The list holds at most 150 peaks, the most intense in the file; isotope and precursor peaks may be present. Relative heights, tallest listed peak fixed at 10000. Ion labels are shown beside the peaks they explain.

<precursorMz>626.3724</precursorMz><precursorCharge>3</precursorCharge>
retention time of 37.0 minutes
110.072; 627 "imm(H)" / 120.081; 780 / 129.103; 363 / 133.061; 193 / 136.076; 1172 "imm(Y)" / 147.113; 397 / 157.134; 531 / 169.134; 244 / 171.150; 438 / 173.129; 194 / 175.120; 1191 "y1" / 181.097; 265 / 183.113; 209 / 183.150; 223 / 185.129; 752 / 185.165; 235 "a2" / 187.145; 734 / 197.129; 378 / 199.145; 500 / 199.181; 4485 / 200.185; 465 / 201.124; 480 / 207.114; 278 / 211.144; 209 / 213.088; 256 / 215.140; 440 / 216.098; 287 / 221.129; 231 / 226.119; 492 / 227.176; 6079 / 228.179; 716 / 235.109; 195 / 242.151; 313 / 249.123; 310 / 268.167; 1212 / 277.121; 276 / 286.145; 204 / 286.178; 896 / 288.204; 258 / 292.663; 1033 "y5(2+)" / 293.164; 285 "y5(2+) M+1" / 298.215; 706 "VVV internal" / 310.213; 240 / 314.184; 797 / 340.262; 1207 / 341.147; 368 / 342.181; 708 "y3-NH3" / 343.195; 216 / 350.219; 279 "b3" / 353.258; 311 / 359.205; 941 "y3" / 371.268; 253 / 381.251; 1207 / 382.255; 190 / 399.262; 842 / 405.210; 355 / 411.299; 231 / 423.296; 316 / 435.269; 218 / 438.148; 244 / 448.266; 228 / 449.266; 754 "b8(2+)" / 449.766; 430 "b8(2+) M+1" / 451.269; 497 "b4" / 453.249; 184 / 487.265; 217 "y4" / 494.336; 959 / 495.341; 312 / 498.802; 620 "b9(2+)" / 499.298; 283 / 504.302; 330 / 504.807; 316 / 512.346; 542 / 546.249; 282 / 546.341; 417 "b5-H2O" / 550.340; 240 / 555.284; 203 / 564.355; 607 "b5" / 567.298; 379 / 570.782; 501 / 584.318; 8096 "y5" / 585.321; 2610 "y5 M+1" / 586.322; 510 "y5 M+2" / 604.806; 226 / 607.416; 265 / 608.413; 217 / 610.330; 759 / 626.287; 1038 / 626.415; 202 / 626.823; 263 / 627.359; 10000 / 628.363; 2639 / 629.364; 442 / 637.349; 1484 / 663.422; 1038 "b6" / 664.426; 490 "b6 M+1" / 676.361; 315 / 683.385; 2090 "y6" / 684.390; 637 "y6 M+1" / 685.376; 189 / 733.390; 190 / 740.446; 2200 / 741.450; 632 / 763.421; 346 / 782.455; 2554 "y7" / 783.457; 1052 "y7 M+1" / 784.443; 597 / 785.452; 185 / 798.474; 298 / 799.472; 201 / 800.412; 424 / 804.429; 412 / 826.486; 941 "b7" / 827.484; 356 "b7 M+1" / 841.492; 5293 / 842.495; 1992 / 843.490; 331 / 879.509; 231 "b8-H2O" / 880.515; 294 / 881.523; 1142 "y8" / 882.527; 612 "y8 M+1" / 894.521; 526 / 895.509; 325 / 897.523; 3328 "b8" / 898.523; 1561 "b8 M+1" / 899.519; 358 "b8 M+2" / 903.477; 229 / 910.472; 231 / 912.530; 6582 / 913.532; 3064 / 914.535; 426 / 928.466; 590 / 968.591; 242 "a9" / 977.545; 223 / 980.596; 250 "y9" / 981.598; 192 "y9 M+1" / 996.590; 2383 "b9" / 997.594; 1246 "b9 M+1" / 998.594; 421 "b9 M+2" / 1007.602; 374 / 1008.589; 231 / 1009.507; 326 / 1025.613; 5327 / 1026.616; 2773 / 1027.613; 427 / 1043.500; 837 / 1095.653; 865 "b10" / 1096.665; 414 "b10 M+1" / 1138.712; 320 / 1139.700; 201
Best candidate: IVHTLVYAVVVVPQPSR
Match confidence: 99%
Modified residues: none
Share of listed intensity explained: 33%
Precursor neutral mass: 1876.095 Da

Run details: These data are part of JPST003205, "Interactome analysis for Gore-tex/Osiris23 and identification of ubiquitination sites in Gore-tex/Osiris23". The biological material was derived from Drosophila melanogaster. The study asks how the ER protein Gore-tex/Osiris23 (Gox) drives nanopore formation in Drosophila olfactory hair cuticle through ER-phagy and endocytosis. Affinity purification mass spectrometry of tagged Gox expressed in S2 cells was used to find interacting proteins, and a PTM analysis mapped Gox ubiquitination sites. Experimental condition: strain: Schneider 2 (S2) cells; material: cultured cells; medium: Sf-900II serum-free medium. Digestion was done with trypsin.